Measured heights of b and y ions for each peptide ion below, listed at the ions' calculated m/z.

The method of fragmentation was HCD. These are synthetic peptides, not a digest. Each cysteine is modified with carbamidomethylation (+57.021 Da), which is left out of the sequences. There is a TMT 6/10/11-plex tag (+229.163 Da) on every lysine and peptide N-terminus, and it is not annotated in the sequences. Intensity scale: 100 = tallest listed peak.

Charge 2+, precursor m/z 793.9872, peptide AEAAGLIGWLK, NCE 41
301.207 56 b1
376.276 100 y1
430.250 93 b2
489.360 44 y2
501.287 57 b3
572.324 40 b4
629.346 94 b5
675.439 14 y3
732.461 41 y4
742.430 64 b6
845.545 15 y5
855.514 24 b7
912.535 25 b8
958.629 4 y6
1015.650 8 y7
1086.687 5 y8
1098.615 5 b9
1157.724 4 y9
1211.699 3 b10
1286.767 2 y10

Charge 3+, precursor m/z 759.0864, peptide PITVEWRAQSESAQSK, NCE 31
376.276 17 y1
463.308 17 y2
749.435 33 y5
753.897 100 y11(2+)
769.466 50 b5
918.476 17 y14(2+)

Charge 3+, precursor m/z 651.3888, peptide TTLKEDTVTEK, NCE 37
331.218 11 b1
376.276 29 y1
432.266 8 b2
451.807 7 b4(2+)
505.318 13 y2
516.329 11 b5(2+)
545.350 6 b3
573.842 100 b6(2+)
606.366 27 y3
624.366 19 b7(2+)
673.900 11 b8(2+)
704.408 6 y8(2+)
705.434 10 y4
724.424 9 b9(2+)
760.950 7 y9(2+)
788.945 11 b10(2+)
806.482 41 y5
811.474 15 y10(2+)
921.509 10 y6
1050.552 8 y7
1247.725 2 b7
1346.793 1 b8